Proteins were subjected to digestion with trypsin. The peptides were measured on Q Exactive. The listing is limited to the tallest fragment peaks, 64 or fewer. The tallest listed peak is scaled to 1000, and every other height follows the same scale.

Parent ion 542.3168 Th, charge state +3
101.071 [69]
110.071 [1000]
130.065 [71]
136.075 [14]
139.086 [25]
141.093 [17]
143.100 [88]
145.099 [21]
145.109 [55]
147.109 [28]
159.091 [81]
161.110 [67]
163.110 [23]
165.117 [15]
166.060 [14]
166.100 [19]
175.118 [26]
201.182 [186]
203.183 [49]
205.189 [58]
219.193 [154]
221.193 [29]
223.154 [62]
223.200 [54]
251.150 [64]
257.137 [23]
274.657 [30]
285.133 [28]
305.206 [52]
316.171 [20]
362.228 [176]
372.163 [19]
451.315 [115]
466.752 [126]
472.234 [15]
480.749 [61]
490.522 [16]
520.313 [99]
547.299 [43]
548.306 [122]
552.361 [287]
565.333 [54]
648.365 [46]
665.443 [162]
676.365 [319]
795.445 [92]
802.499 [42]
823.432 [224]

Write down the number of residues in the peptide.
Length: 8 residues.

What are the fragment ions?
451.315  y1
552.361  y2
665.443  y3
802.499  y4
362.228  b1
548.306  b2
676.365  b3
823.432  b4
480.749  b5 2+
472.234  b5-NH3 2+
520.313  a2
648.365  a3
223.154  int(HL-CO)
251.150  int(HL)
257.137  int(FH-CO)
285.133  int(FH)
101.071  imm Q
110.071  imm H
159.091  imm W

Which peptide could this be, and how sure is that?
[iTRAQ8plex]-GWQFHLTK[iTRAQ8plex]
Confidence: firm

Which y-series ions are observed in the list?
y1, y2, y3 and y4.